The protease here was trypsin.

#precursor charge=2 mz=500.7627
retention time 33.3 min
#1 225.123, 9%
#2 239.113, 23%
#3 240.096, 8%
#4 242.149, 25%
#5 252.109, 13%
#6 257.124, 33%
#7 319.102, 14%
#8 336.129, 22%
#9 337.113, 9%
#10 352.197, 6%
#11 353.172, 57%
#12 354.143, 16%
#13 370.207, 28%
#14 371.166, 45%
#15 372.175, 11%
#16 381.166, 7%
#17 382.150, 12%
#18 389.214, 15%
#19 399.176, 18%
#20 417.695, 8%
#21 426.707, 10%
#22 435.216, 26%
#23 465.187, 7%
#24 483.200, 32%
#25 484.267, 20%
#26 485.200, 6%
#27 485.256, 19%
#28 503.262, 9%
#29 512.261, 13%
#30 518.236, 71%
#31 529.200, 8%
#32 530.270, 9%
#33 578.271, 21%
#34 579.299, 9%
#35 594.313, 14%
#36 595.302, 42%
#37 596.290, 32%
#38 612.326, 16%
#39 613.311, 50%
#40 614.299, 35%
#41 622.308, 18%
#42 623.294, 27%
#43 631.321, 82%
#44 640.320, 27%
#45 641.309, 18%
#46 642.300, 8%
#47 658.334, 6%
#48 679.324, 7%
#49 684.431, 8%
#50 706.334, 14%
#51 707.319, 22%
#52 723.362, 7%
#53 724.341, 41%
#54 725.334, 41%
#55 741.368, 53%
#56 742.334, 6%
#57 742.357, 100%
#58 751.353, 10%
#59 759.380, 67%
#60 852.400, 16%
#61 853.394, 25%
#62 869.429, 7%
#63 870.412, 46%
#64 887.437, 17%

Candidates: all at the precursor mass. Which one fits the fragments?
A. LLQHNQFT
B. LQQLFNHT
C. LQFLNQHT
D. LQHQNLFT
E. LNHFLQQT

The answer is B. b and y ion matches: 1 for A, 8 for B, 5 for C, 4 for D and 2 for E.

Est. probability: 0.99
Peak labels:
- 742.357: y6-NH3
- 631.321: y5
- 518.236: y4
- 759.380: y6
- 741.368: y6-H2O
- 613.311: y5-H2O
- 870.412: y7-NH3
- 371.166: y3
- 614.299: y5-NH3
- 257.124: y2
- 370.207: b3
- 435.216: y7-H2O++
- 242.149: b2
- 239.113: y2-H2O
- 399.176: internal-FNH
- 887.437: y7
- 354.143: y3-NH3
- 252.109: internal-NH
- 512.261: internal-LFNH
- 503.262: internal-QLFN
- 225.123: b2-NH3
- 869.429: y7-H2O
- 352.197: b3-H2O